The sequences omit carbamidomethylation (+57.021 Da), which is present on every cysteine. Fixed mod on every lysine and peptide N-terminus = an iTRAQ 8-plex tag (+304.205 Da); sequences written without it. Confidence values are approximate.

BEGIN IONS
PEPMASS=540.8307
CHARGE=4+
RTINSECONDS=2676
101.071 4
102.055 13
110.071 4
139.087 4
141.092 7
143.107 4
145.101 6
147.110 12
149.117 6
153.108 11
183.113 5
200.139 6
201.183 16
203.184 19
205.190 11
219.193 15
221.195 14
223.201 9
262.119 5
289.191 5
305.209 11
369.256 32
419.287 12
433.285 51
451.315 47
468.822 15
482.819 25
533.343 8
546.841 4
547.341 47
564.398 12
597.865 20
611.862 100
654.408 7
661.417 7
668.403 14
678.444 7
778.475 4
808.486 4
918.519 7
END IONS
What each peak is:
451.315 → y1
564.398 → y2
678.444 → y3
369.256 → b1 2+
433.285 → b2 2+
482.819 → b3 2+
547.341 → b4 2+
611.862 → b5 2+
668.403 → b6 2+
661.417 → y3-NH3
808.486 → y4-NH3
262.119 → int. FN
101.071 → Imm-Q
102.055 → Imm-E
305.209 → cleaved tag
Best match: KQVEEIFNLK
Estimated confidence: 0.99
Runners-up: none found
Chemical formula: C78[13C]21H166N23[15N]3O26
Matched intensity: 62%
Cleavages seen: 9 of 9
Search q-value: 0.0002

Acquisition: This sample is of Capra hircus origin. Sample details: strain: Anhui white goat; material: ovary; itraq mix: prepubertal and pubertal ovaries. Protein cleavage by trypsin. Acquisition was done on Q Exactive HF.